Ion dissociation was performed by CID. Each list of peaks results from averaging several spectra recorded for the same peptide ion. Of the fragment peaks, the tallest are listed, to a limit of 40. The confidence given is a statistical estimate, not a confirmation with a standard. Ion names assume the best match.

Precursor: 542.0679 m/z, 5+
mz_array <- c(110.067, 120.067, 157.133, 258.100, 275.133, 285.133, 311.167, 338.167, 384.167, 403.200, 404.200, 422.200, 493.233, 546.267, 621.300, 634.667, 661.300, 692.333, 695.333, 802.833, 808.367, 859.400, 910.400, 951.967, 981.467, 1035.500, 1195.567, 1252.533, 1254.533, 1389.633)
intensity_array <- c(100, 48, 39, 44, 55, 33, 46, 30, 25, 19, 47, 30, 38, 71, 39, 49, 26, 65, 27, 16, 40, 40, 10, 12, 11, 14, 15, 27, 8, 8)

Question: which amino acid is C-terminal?
Arginine (R).

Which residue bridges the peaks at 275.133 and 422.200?
The residue mass of phenylalanine (F) is 147.068, which matches the gap of 147.067.

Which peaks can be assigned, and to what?
546.267 y(4) | 661.300 y(5) +D | 808.367 y(6) +F | 1035.500 y(8) +NI | 1195.567 y(9) +C(+57.02) | 1252.533 y(10) +G | 1389.633 y(11) +H | 695.333 y(11)(2+) | 802.833 y(13)(2+) +NT | 859.400 y(14)(2+) +L | 275.133 b(2) +HH | 422.200 b(3) +F | 493.233 b(4) +A | 621.300 b(5) +Q | 692.333 b(6) +A | 403.200 b(7)(2+) +I | 338.167 b(6)-NH3(2+) | 110.067 a(1) | 285.133 int(HF)

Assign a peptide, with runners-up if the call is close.
HHFAQAIAILNTHGC(+57.02)NIFDHFSR, very strong, 99%

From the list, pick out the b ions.
b2, b3, b4, b5, b6 and b7.

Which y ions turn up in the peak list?
y4, y5, y6, y8, y9, y10, y11, y13 and y14.